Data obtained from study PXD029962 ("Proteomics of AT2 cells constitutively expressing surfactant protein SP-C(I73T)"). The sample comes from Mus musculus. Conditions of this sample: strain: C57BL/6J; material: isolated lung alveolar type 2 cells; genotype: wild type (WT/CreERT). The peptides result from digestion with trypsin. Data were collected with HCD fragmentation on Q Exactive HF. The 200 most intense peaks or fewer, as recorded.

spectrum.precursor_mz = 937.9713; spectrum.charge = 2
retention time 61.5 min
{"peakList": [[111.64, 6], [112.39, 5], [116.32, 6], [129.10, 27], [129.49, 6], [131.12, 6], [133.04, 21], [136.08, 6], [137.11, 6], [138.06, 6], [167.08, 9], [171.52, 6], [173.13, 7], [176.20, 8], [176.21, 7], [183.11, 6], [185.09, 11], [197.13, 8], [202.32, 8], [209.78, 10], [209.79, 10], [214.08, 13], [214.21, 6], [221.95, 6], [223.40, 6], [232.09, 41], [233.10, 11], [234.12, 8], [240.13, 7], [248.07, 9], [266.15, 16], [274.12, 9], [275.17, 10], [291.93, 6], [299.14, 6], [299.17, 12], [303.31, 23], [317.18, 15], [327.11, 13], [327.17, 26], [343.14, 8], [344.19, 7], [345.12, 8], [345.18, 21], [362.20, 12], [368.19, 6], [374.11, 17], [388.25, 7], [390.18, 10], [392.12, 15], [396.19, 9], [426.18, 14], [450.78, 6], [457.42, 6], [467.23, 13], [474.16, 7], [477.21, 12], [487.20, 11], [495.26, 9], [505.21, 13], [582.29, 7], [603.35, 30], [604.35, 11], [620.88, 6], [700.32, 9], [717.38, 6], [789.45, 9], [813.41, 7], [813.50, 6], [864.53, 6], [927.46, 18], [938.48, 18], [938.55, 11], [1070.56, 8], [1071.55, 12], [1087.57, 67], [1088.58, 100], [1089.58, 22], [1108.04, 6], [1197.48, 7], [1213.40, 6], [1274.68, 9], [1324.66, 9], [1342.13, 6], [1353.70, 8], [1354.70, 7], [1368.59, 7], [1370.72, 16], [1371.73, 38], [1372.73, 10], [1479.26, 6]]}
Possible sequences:
#1 SGSLC[Carbamidomethyl]PSVPSNSVSQLQK: 90%
Chemical formula: C77H131N23O29S; Precursor mass error: +4.1 ppm; Bond coverage: 8 of 17; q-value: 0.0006; From protein: Villin-like protein (Vill, Q91YD6); Position in protein: 232-249; Protein's organism: Mus musculus; Neutral mass: 1873.928 Da
Explained peaks:
ion	m/z
y10+	1087.57
b3+	232.09
y5+	603.35
y1-H2O+	129.10
b4-H2O+	327.17
immonium C(cam)	133.04
b4+	345.18
y13+	1370.72
a4+	317.18
internal C[Carbamidomethyl]PS-H2O	327.11
b3-H2O+	214.08
b5+	505.21
a5+	477.21
b5-H2O+	487.20
b3+ 13C	233.10
y5+ 13C	604.35
y2+	275.17
y7+	789.45
y10-NH3+	1070.56
internal C[Carbamidomethyl]PS	345.12
y13-NH3+	1353.70
internal PSVPSN	582.29
y15-H2O++	813.41
y3+	388.25
y13-NH3+ 13C	1354.70
internal PSN	299.14